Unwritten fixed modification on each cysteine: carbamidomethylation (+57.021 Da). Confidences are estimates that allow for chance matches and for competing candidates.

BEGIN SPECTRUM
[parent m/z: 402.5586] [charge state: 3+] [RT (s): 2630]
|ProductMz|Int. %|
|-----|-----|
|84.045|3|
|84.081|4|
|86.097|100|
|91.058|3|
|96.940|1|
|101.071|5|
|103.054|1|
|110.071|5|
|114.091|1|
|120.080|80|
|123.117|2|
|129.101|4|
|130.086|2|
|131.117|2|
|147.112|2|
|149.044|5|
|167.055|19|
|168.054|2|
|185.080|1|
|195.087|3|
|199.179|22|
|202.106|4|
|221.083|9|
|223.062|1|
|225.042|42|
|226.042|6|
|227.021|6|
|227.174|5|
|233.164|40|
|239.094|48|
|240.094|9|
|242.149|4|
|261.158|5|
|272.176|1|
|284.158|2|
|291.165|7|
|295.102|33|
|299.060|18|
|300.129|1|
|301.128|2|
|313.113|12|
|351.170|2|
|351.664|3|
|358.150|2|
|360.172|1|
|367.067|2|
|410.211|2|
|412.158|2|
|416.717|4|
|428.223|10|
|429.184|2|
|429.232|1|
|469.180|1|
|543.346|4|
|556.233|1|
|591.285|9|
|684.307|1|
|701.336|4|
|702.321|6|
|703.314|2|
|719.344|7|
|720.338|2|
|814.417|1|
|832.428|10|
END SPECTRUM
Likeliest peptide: FIILQYHGSK - 99%
Mods: none
Theoretical neutral mass: 1204.6604 Da
Error: -5.4 ppm
Bonds covered: 7 of 9
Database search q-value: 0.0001
Organism: Nitrospira moscoviensis
Stretches of unproven order: F1-I2, G8-S9
Fragment assignments: 147.112: y1, 291.165: y3, 428.223: y4, 591.285: y5, 719.344: y6, 360.172: y6^2, 832.428: y7, 416.717: y7^2, 261.158: b2, 129.101: y1-H2O, 130.086: y1-NH3, 410.211: y4-H2O, 701.336: y6-H2O, 702.321: y6-NH3, 351.170: y6-H2O^2, 351.664: y6-NH3^2, 814.417: y7-H2O, 233.164: a2, 195.087: HG internal, 199.179: II-CO internal, 227.174: II internal, 242.149: LQ internal, 301.128: YH internal, 358.150: YHG internal, 429.184: QYH internal, 84.045: imm Q-NH3, 84.081: imm K-NH3, 86.097: imm L/I, 101.071: imm Q, 110.071: imm H, 120.080: imm F

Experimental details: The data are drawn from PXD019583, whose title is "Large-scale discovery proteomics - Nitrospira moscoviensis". Organism of origin: Nitrospira moscoviensis. Experimental condition: run type: fraction series; strain: M-1; genome: NZ_CP011801.1; material: cells; medium: NOB mineral salts medium with nitrite; setting: membrane bioreactor, steady state; extract: soluble protein fraction, high pH reversed-phase fractionated; fraction: high pH fraction 7. Proteins were subjected to digestion with trypsin. MS instrument: Q Exactive.